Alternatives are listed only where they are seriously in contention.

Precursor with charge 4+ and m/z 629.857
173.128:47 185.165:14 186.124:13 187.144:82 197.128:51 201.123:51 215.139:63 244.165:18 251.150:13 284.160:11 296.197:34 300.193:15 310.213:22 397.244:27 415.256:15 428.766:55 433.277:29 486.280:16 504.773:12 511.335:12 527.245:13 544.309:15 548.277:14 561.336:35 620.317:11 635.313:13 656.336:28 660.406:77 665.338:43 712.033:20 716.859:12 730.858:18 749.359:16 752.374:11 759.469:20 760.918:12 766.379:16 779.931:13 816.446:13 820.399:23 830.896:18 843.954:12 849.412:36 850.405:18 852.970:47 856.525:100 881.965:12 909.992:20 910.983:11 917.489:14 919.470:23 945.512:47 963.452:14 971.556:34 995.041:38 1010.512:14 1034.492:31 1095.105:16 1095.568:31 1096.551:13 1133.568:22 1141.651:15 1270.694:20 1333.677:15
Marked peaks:
| m/z | ion |
|---|---|
| 433.277 | y4 |
| 561.336 | y5 +Q |
| 660.406 | y6 +V |
| 759.469 | y7 +V |
| 856.525 | y8 +P |
| 428.766 | y8++ |
| 971.556 | y9 +D |
| 486.280 | y9++ |
| 1141.651 | y11 +AV |
| 1270.694 | y12 +E |
| 760.918 | y14++ +HL |
| 852.970 | y16++ +PS |
| 909.992 | y17++ +N |
| 945.512 | y18++ +A |
| 995.041 | y19++ +V |
| 1095.105 | y21++ +SL |
| 215.139 | b2 +IT |
| 415.256 | b4 +LS |
| 544.309 | y5-NH3 |
| 843.954 | y16-H2O++ |
| 197.128 | b2-H2O |
| 310.213 | b3-H2O |
| 397.244 | b4-H2O |
| 187.144 | a2 |
| 173.128 | int(LS-CO) |
| 186.124 | int(GK) |
| 201.123 | int(LS) |
| 251.150 | int(HL) |
| 296.197 | int(PVV) |
| 300.193 | int(SLV) |
| 635.313 | int(PSHLEA) |
Sequences that fit:
1. ITLSLVANPSHLEAVDPVVQGKTK: 99%
PTMs: none; Chemical formula: C112H190N30O35; Calculated monoisotopic mass: 2515.4010 Da; Cleavages seen: 16 of 23; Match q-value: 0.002; Source protein: 2-oxoglutarate dehydrogenase-like, mitochondrial (Ogdhl, E9Q7L0); Species: Mus musculus; Observed mass: 2515.399 Da; Residues the ladder does not order: I1-T2, P9-S10, H11-L12, A14-V15, G21-K24

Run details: Species of origin: Mus musculus. The sample: strain: NRAS-mutated mouse melanoma cells; material: cultured melanoma cells; medium: HAM F-12 with 10% fetal bovine serum; extract: anti-ARAF immunoprecipitation, on-bead tryptic digest. Enzymatic digestion was performed using trypsin. Mass spectrometer Q Exactive HF-X, fragmentation HCD.